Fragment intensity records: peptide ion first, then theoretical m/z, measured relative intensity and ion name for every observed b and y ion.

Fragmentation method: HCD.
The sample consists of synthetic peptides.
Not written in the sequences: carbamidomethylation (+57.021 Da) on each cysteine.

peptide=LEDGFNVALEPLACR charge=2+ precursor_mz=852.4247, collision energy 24
* 175.119 [0.03] <y1>
* 243.134 [0.08] <b2>
* 335.150 [0.07] <y2>
* 358.161 [0.05] <b3>
* 406.187 [0.07] <y3>
* 415.182 [0.02] <b4>
* 562.251 [0.08] <b5>
* 616.324 [0.66] <y5>
* 676.294 [0.08] <b6>
* 731.361 [0.04] <y13²⁺>
* 745.366 [0.45] <y6>
* 775.362 [0.23] <b7>
* 795.883 [0.02] <y14²⁺>
* 846.399 [0.10] <b8>
* 858.450 [0.41] <y7>
* 929.487 [1.00] <y8>
* 959.483 [0.09] <b9>
* 1028.556 [0.20] <y9>
* 1088.526 [0.12] <b10>
* 1142.599 [0.30] <y10>
* 1289.667 [0.04] <y11>
* 1298.663 [0.01] <b12>
* 1346.688 [0.03] <y12>
* 1461.715 [0.07] <y13>

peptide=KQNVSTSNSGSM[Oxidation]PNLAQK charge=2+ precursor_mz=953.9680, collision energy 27
* 257.161 [0.23] <b2>
* 275.171 [0.15] <y2>
* 346.208 [0.66] <y3>
* 459.293 [0.13] <y4>
* 470.272 [0.51] <b4>
* 557.304 [0.17] <b5>
* 670.388 [1.00] <y6>
* 745.384 [0.23] <b7>
* 859.427 [0.17] <b8>
* 880.915 [0.23] <b17²⁺>
* 889.921 [0.36] <y17²⁺>
* 946.459 [0.87] <b9>
* 961.477 [0.21] <y9>
* 1048.509 [0.19] <y10>
* 1090.512 [0.23] <b11>
* 1237.548 [0.51] <b12>
* 1249.584 [0.34] <y12>
* 1350.632 [0.28] <y13>
* 1437.664 [0.62] <y14>
* 1632.765 [0.21] <b16>
* 1650.775 [0.26] <y16>

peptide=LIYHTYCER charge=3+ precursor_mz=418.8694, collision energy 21
* 175.119 [0.02] <y1>
* 227.175 [0.09] <b2>
* 304.162 [0.03] <y2>
* 364.655 [0.01] <y5²⁺>
* 433.185 [0.22] <y6²⁺>
* 464.192 [0.05] <y3>
* 514.716 [1.00] <y7²⁺>
* 571.258 [0.55] <y8²⁺>
* 627.255 [0.07] <y4>
* 728.303 [0.23] <y5>
* 865.362 [0.03] <y6>

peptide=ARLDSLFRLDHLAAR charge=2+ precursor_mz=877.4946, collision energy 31
* 175.119 [0.14] <y1>
* 228.146 [0.04] <b2>
* 317.193 [0.03] <y3>
* 341.230 [0.02] <b3>
* 430.277 [0.03] <y4>
* 456.257 [0.48] <b4>
* 543.289 [0.02] <b5>
* 567.336 [1.00] <y5>
* 594.330 [0.06] <b10²⁺>
* 649.870 [0.10] <y11²⁺>
* 682.363 [0.04] <y6>
* 754.920 [0.02] <b13²⁺>
* 763.926 [0.06] <y13²⁺>
* 790.439 [0.22] <b14²⁺>
* 795.447 [0.04] <y7>
* 1072.626 [0.02] <b9>
* 1187.653 [0.30] <b10>
* 1298.733 [0.13] <y11>
* 1413.760 [0.02] <y12>

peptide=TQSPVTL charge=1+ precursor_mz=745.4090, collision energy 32
* 132.102 [0.01] <y1>
* 230.114 [0.65] <b2>
* 233.150 [0.60] <y2>
* 317.146 [0.44] <b3>
* 332.218 [0.07] <y3>
* 414.198 [0.09] <b4>
* 429.271 [1.00] <y4>
* 513.267 [0.17] <b5>
* 516.303 [0.46] <y5>
* 614.314 [0.07] <b6>

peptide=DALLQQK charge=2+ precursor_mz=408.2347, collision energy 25
* 147.113 [0.11] <y1>
* 187.071 [0.45] <b2>
* 258.661 [0.01] <y4²⁺>
* 275.171 [0.14] <y2>
* 300.155 [0.23] <b3>
* 315.203 [0.27] <y5²⁺>
* 350.721 [0.01] <y6²⁺>
* 403.230 [0.28] <y3>
* 413.239 [0.05] <b4>
* 516.314 [1.00] <y4>
* 629.398 [0.96] <y5>
* 700.435 [0.09] <y6>

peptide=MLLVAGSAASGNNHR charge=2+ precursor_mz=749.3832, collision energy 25
* 175.119 [0.18] <y1>
* 245.132 [0.36] <b2>
* 358.216 [0.52] <b3>
* 457.284 [0.23] <b4>
* 521.245 [0.14] <y11²⁺>
* 528.321 [0.18] <b5>
* 570.779 [0.36] <y12²⁺>
* 597.285 [0.12] <y5>
* 627.321 [0.38] <y13²⁺>
* 684.317 [0.23] <y6>
* 755.354 [0.34] <y7>
* 814.449 [0.10] <b9>
* 826.391 [0.29] <y8>
* 913.423 [0.19] <y9>
* 970.445 [0.84] <y10>
* 1041.482 [1.00] <y11>
* 1140.550 [0.38] <y12>

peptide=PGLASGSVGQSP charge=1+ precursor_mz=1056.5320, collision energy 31
* 155.081 [0.22] <b2>
* 268.166 [0.56] <b3>
* 331.161 [0.18] <y3>
* 339.203 [0.60] <b4>
* 426.235 [0.47] <b5>
* 483.256 [0.33] <b6>
* 570.288 [0.64] <b7>
* 669.357 [0.49] <b8>
* 726.378 [0.19] <b9>
* 854.437 [0.69] <b10>
* 941.469 [1.00] <b11>

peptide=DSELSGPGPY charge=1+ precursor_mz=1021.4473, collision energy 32
* 203.066 [0.02] <b2>
* 279.134 [1.00] <y2>
* 332.109 [0.10] <b3>
* 336.155 [0.35] <y3>
* 433.208 [0.95] <y4>
* 445.193 [0.03] <b4>
* 490.230 [0.46] <y5>
* 532.225 [0.02] <b5>
* 577.262 [0.10] <y6>
* 589.246 [0.02] <b6>
* 690.346 [0.03] <y7>
* 743.321 [0.02] <b8>